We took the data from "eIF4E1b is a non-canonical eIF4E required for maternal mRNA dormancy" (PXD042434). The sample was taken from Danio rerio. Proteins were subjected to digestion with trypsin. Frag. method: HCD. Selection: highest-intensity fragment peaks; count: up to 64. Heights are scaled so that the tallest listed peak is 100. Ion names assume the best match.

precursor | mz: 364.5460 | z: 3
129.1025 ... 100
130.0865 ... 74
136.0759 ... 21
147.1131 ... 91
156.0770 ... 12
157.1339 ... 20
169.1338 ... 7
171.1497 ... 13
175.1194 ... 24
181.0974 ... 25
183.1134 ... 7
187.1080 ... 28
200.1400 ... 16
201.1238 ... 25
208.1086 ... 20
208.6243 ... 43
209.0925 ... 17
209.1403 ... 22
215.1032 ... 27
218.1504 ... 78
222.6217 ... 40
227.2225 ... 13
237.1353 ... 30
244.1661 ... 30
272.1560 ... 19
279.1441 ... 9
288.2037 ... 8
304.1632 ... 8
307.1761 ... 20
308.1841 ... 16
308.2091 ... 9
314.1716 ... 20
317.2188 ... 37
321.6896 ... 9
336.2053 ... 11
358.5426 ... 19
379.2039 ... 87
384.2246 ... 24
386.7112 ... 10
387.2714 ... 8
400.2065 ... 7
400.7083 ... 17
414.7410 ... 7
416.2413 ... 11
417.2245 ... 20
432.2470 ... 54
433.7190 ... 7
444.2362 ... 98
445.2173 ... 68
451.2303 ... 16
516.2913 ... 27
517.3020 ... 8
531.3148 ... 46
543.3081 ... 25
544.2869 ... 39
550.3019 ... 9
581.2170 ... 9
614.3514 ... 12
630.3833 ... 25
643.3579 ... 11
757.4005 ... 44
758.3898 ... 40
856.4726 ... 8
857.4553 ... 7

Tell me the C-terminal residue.
Lysine, i.e. K.

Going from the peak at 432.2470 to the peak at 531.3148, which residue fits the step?
The peaks are 99.0678 apart, matching valine (V) with residue mass 99.0684.

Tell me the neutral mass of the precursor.
1090.616 Da = 3 × (m/z − 1.00728).

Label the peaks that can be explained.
{"y1 +K": 147.1131, "y2 +A": 218.1504, "y3 +V": 317.2188, "y4 +D": 432.2470, "y5 +V": 531.3148, "y6 +V": 630.3833, "y7^2+ +H": 384.2246, "y1-H2O": 129.1025, "y1-NH3": 130.0865, "y2-H2O": 200.1400, "y2-NH3": 201.1238, "b2-H2O": 208.1086, "b2-NH3": 209.0925, "b3-H2O": 307.1761, "b4-H2O": 444.2362, "b4-NH3": 445.2173, "b4-H2O^2+": 222.6217, "b5-H2O": 543.3081, "b5-NH3": 544.2869, "b5-H2O^2+": 272.1560, "b6-NH3": 643.3579, "b6-H2O^2+": 321.6896, "b7-H2O": 757.4005, "b7-NH3": 758.3898, "b7-H2O^2+": 379.2039, "b8-H2O": 856.4726, "b8-NH3": 857.4553, "p-H2O^3+": 358.5426, "internal VD-CO": 187.1080, "internal VH-CO": 209.1403, "internal VD": 215.1032, "internal VH": 237.1353, "internal VVD": 314.1716, "internal VHV": 336.2053, "internal HVVD": 451.2303}

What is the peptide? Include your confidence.
#1 QPVHVVDVAK (secure)